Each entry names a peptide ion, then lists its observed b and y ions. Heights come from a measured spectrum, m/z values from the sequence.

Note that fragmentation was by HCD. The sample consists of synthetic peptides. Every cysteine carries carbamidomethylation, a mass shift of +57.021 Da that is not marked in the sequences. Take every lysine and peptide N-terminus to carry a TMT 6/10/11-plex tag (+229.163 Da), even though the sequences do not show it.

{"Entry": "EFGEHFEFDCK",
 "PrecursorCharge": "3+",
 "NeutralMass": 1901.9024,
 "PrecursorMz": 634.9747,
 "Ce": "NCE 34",
 "ms2": [[1074.513,10,"y(6)"],[927.444,21,"y(5)"],[829.404,17,"b(5)"],[798.402,32,"y(4)"],[772.856,1,"y(10)(2+)"],[692.345,63,"b(4)"],[684.309,8,"b(9)(2+)"],[651.333,29,"y(3)"],[626.795,5,"b(8)(2+)"],[606.289,4,"y(7)(2+)"],[563.303,6,"b(3)"],[553.261,45,"b(7)(2+)"],[537.760,1,"y(6)(2+)"],[536.306,35,"y(2)"],[506.281,2,"b(2)"],[488.740,21,"b(6)(2+)"],[415.206,100,"b(5)(2+)"],[399.704,2,"y(4)(2+)"],[376.276,13,"y(1)"],[359.213,4,"b(1)"],[268.657,1,"y(2)(2+)"]]}

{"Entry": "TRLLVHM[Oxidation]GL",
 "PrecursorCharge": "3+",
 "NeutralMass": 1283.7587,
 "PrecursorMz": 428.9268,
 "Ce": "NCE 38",
 "ms2": [[812.556,28,"b(5)"],[713.487,17,"b(4)"],[600.403,4,"b(3)"],[548.829,2,"b(7)(2+)"],[487.319,4,"b(2)"],[475.311,93,"b(6)(2+)"],[406.781,100,"b(5)(2+)"],[357.247,38,"b(4)(2+)"],[336.159,4,"y(3)"],[331.218,5,"b(1)"],[300.705,9,"b(3)(2+)"],[244.163,16,"b(2)(2+)"],[189.123,21,"y(2)"],[132.102,25,"y(1)"]]}

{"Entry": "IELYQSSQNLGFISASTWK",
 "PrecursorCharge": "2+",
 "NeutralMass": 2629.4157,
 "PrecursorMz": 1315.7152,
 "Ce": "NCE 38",
 "ms2": [[1462.774,5,"b(11)"],[1452.805,5,"y(11)"],[1405.752,4,"b(10)"],[1292.668,12,"b(9)"],[1225.678,13,"y(9)"],[1178.625,11,"b(8)"],[1168.656,7,"y(8)"],[1050.567,9,"b(7)"],[1021.588,14,"y(7)"],[963.535,16,"b(6)"],[908.504,39,"y(6)"],[876.503,37,"b(5)"],[821.472,15,"y(5)"],[750.435,32,"y(4)"],[748.444,42,"b(4)"],[663.403,23,"y(3)"],[585.381,65,"b(3)"],[562.355,42,"y(2)"],[472.297,100,"b(2)"],[376.276,64,"y(1)"],[343.254,37,"b(1)"]]}

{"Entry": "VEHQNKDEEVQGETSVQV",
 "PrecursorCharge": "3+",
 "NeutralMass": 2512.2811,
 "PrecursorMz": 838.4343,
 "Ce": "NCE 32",
 "ms2": [[1134.579,18,"b(16)(2+)"],[1085.045,22,"b(15)(2+)"],[1041.529,13,"b(14)(2+)"],[991.005,55,"b(13)(2+)"],[926.484,15,"b(12)(2+)"],[897.973,47,"b(11)(2+)"],[838.931,100,"y(13)(2+)"],[833.944,45,"b(10)(2+)"],[784.409,46,"b(9)(2+)"],[719.888,11,"b(8)(2+)"],[655.367,27,"b(7)(2+)"],[597.853,7,"b(6)(2+)"],[595.340,7,"b(3)"],[458.281,9,"b(2)"],[246.145,24,"y(2)"]]}

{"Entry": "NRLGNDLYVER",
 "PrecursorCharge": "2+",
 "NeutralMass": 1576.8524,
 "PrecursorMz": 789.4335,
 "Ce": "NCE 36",
 "ms2": [[1403.748,32,"b(10)"],[1274.705,7,"b(9)"],[1175.637,14,"b(8)"],[1078.553,25,"y(9)"],[1012.574,7,"b(7)"],[965.469,13,"y(8)"],[899.490,83,"b(6)"],[784.463,7,"b(5)"],[702.378,24,"b(10)(2+)"],[679.377,100,"y(5)"],[637.856,19,"b(9)(2+)"],[617.831,4,"y(10)(2+)"],[613.398,3,"b(3)"],[588.322,42,"b(8)(2+)"],[566.293,8,"y(4)"],[506.790,14,"b(7)(2+)"],[500.314,13,"b(2)"],[450.248,53,"b(6)(2+)"],[403.230,5,"y(3)"],[392.735,2,"b(5)(2+)"],[344.213,8,"b(1)"],[304.162,9,"y(2)"],[175.119,97,"y(1)"]]}

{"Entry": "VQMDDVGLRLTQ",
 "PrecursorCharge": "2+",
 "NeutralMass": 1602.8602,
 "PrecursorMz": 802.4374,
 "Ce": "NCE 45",
 "ms2": [[1275.636,3,"y(11)"],[1147.578,5,"y(10)"],[1087.566,5,"b(8)"],[1016.537,3,"y(9)"],[974.481,30,"b(7)"],[917.460,14,"b(6)"],[901.510,20,"y(8)"],[818.392,100,"b(5)"],[786.483,58,"y(7)"],[729.403,2,"b(11)(2+)"],[703.365,28,"b(4)"],[687.415,8,"y(6)"],[630.393,3,"y(5)"],[622.337,4,"b(9)(2+)"],[588.338,13,"b(3)"],[517.309,8,"y(4)"],[457.297,58,"b(2)"],[361.208,2,"y(3)"],[329.239,78,"b(1)"],[248.124,21,"y(2)"],[147.076,27,"y(1)"]]}